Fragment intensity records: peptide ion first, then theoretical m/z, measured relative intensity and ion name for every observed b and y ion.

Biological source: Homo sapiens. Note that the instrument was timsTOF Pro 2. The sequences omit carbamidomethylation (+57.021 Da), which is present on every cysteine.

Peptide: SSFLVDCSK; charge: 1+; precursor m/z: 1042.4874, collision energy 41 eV
mz=509.202 | relInt=999 | ann=y4,
mz=435.224 | relInt=621 | ann=b4,
mz=608.271 | relInt=598 | ann=y5,
mz=868.423 | relInt=505 | ann=y7,
mz=721.355 | relInt=476 | ann=y6,
mz=534.292 | relInt=331 | ann=b5,
mz=809.350 | relInt=331 | ann=b7,
mz=649.319 | relInt=320 | ann=b6,
mz=394.175 | relInt=314 | ann=y3

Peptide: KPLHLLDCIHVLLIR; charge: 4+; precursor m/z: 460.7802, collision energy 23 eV
mz=626.366 | relInt=999 | ann=y10++,
mz=750.498 | relInt=882 | ann=y6,
mz=476.298 | relInt=786 | ann=b4,
mz=569.824 | relInt=667 | ann=y9++,
mz=514.371 | relInt=633 | ann=y4,
mz=682.908 | relInt=585 | ann=y11++,
mz=1138.640 | relInt=585 | ann=y9,
mz=512.310 | relInt=562 | ann=y8++,
mz=613.440 | relInt=560 | ann=y5,
mz=589.382 | relInt=523 | ann=b5,
mz=375.753 | relInt=482 | ann=y6++,
mz=489.266 | relInt=478 | ann=b8++,
mz=432.295 | relInt=414 | ann=y7++,
mz=401.287 | relInt=368 | ann=y3,
mz=409.250 | relInt=341 | ann=b7++,
mz=351.737 | relInt=336 | ann=b6++,
mz=226.155 | relInt=331 | ann=b2,
mz=751.437 | relInt=320 | ann=y12++,
mz=807.979 | relInt=286 | ann=y13++,
mz=977.524 | relInt=279 | ann=b8,
mz=614.337 | relInt=256 | ann=b10++,
mz=288.203 | relInt=235 | ann=y2,
mz=1023.613 | relInt=197 | ann=y8,
mz=863.583 | relInt=190 | ann=y7,
mz=1251.724 | relInt=48 | ann=y10

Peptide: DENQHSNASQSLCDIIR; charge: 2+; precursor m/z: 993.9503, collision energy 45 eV
mz=676.345 | relInt=999 | ann=y5,
mz=624.237 | relInt=759 | ann=b5,
mz=288.203 | relInt=464 | ann=y2,
mz=401.287 | relInt=460 | ann=y3,
mz=983.381 | relInt=381 | ann=b9,
mz=1162.589 | relInt=357 | ann=y10,
mz=896.349 | relInt=328 | ann=b8,
mz=1363.663 | relInt=278 | ann=y12,
mz=711.269 | relInt=245 | ann=b6,
mz=516.314 | relInt=216 | ann=y4,
mz=825.312 | relInt=207 | ann=b7,
mz=789.429 | relInt=191 | ann=y6,
mz=876.461 | relInt=153 | ann=y7,
mz=1091.551 | relInt=91 | ann=y9,
mz=487.178 | relInt=41 | ann=b4

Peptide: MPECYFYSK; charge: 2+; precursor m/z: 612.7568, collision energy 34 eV
mz=996.413 | relInt=999 | ann=y7,
mz=397.208 | relInt=385 | ann=y3,
mz=867.371 | relInt=296 | ann=y6,
mz=1093.466 | relInt=296 | ann=y8,
mz=544.277 | relInt=266 | ann=y4,
mz=707.340 | relInt=205 | ann=y5,
mz=828.305 | relInt=141 | ann=b6

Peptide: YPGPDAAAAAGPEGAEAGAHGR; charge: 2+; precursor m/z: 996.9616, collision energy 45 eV
mz=601.262 | relInt=999 | ann=b6,
mz=318.145 | relInt=900 | ann=b3,
mz=1250.587 | relInt=818 | ann=y14,
mz=1392.661 | relInt=735 | ann=y16,
mz=885.410 | relInt=710 | ann=b10,
mz=530.225 | relInt=685 | ann=b5,
mz=1179.550 | relInt=487 | ann=y13,
mz=954.439 | relInt=454 | ann=y10,
mz=814.373 | relInt=429 | ann=b9,
mz=743.336 | relInt=305 | ann=b8,
mz=825.396 | relInt=305 | ann=y9,
mz=1225.548 | relInt=74 | ann=b14

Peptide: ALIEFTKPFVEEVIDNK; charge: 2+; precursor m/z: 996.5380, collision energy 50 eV
mz=489.267 | relInt=999 | ann=y4,
mz=1189.610 | relInt=757 | ann=y10,
mz=427.255 | relInt=749 | ann=b4,
mz=376.183 | relInt=671 | ann=y3,
mz=588.335 | relInt=657 | ann=y5,
mz=1418.753 | relInt=635 | ann=y12,
mz=675.371 | relInt=564 | ann=b6,
mz=846.420 | relInt=564 | ann=y7,
mz=717.378 | relInt=507 | ann=y6,
mz=900.519 | relInt=457 | ann=b8,
mz=1317.705 | relInt=385 | ann=y11,
mz=1092.557 | relInt=335 | ann=y9,
mz=803.466 | relInt=300 | ann=b7,
mz=1146.656 | relInt=300 | ann=b10,
mz=298.213 | relInt=278 | ann=b3

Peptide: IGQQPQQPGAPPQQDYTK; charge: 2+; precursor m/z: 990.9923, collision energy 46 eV
mz=976.473 | relInt=999 | ann=y8,
mz=427.230 | relInt=936 | ann=b4,
mz=780.400 | relInt=838 | ann=b7,
mz=652.341 | relInt=487 | ann=b6,
mz=526.251 | relInt=461 | ann=y4,
mz=1201.585 | relInt=453 | ann=y11,
mz=877.453 | relInt=444 | ann=b8,
mz=1005.511 | relInt=440 | ann=b10,
mz=879.421 | relInt=423 | ann=y7,
mz=411.224 | relInt=398 | ann=y3,
mz=1047.510 | relInt=377 | ann=y9,
mz=654.309 | relInt=334 | ann=y5,
mz=299.171 | relInt=322 | ann=b3,
mz=782.368 | relInt=318 | ann=y6,
mz=934.474 | relInt=288 | ann=b9,
mz=1554.755 | relInt=237 | ann=y14,
mz=1104.532 | relInt=190 | ann=y10

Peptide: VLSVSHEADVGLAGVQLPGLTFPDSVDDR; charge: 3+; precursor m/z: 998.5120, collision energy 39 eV
mz=716.359 | relInt=999 | ann=y13++,
mz=752.394 | relInt=859 | ann=b7,
mz=1559.770 | relInt=742 | ann=y14,
mz=717.883 | relInt=725 | ann=b15++,
mz=915.491 | relInt=725 | ann=b19++,
mz=1164.553 | relInt=603 | ann=y10,
mz=659.817 | relInt=580 | ann=y12++,
mz=668.349 | relInt=569 | ann=b14++,
mz=1096.092 | relInt=553 | ann=b22++,
mz=803.353 | relInt=536 | ann=y7,
mz=1051.469 | relInt=486 | ann=y9,
mz=1207.632 | relInt=435 | ann=b12,
mz=838.454 | relInt=385 | ann=b17++,
mz=972.033 | relInt=335 | ann=b20++,
mz=1318.627 | relInt=329 | ann=y12,
mz=604.320 | relInt=324 | ann=b12++,
mz=1335.690 | relInt=212 | ann=b14,
mz=1675.901 | relInt=134 | ann=b17

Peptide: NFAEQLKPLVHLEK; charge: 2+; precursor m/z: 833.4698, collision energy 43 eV
mz=462.198 | relInt=999 | ann=b4,
mz=625.367 | relInt=992 | ann=y5,
mz=1140.641 | relInt=969 | ann=b10,
mz=590.257 | relInt=918 | ann=b5,
mz=333.156 | relInt=747 | ann=b3,
mz=1076.683 | relInt=733 | ann=y9,
mz=1390.784 | relInt=666 | ann=b12,
mz=526.298 | relInt=651 | ann=y4,
mz=389.239 | relInt=570 | ann=y3,
mz=963.599 | relInt=548 | ann=y8,
mz=831.436 | relInt=540 | ann=b7,
mz=1277.700 | relInt=429 | ann=b11,
mz=835.504 | relInt=422 | ann=y7,
mz=703.341 | relInt=407 | ann=b6,
mz=1204.741 | relInt=407 | ann=y10,
mz=1041.573 | relInt=274 | ann=b9

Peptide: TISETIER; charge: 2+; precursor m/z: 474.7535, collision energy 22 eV
mz=734.368 | relInt=999 | ann=y6,
mz=518.293 | relInt=157 | ann=y4,
mz=215.139 | relInt=114 | ann=b2,
mz=417.246 | relInt=103 | ann=y3,
mz=647.336 | relInt=86 | ann=y5,
mz=847.452 | relInt=84 | ann=y7,
mz=302.171 | relInt=73 | ann=b3,
mz=532.261 | relInt=68 | ann=b5

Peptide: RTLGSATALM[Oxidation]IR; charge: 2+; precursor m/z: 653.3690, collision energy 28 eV
mz=548.323 | relInt=999 | ann=y4,
mz=371.240 | relInt=844 | ann=b3,
mz=428.262 | relInt=714 | ann=b4,
mz=1131.619 | relInt=614 | ann=b11,
mz=515.294 | relInt=602 | ann=b5,
mz=878.476 | relInt=534 | ann=y8,
mz=791.444 | relInt=521 | ann=y7,
mz=935.498 | relInt=428 | ann=y9

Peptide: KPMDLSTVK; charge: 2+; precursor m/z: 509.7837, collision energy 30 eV
mz=890.465 | relInt=999 | ann=y8,
mz=872.455 | relInt=718 | ann=b8,
mz=434.261 | relInt=704 | ann=y4,
mz=547.345 | relInt=550 | ann=y5,
mz=347.229 | relInt=510 | ann=y3,
mz=585.307 | relInt=469 | ann=b5,
mz=793.412 | relInt=463 | ann=y7,
mz=662.372 | relInt=382 | ann=y6,
mz=672.339 | relInt=168 | ann=b6,
mz=773.386 | relInt=127 | ann=b7

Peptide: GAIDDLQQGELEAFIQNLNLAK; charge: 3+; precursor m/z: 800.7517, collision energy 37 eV
mz=242.150 | relInt=999 | ann=b3,
mz=1060.615 | relInt=899 | ann=y9,
mz=472.204 | relInt=755 | ann=b5,
mz=445.277 | relInt=664 | ann=y4,
mz=457.277 | relInt=612 | ann=y8++,
mz=841.405 | relInt=545 | ann=b8,
mz=331.234 | relInt=492 | ann=y3,
mz=672.404 | relInt=483 | ann=y6,
mz=913.547 | relInt=435 | ann=y8,
mz=800.462 | relInt=425 | ann=y7,
mz=1131.652 | relInt=421 | ann=y10,
mz=1340.633 | relInt=392 | ann=b13,
mz=1260.695 | relInt=378 | ann=y11,
mz=1027.469 | relInt=373 | ann=b10,
mz=585.288 | relInt=354 | ann=b6,
mz=566.330 | relInt=301 | ann=y10++,
mz=713.346 | relInt=272 | ann=b7,
mz=1269.596 | relInt=225 | ann=b12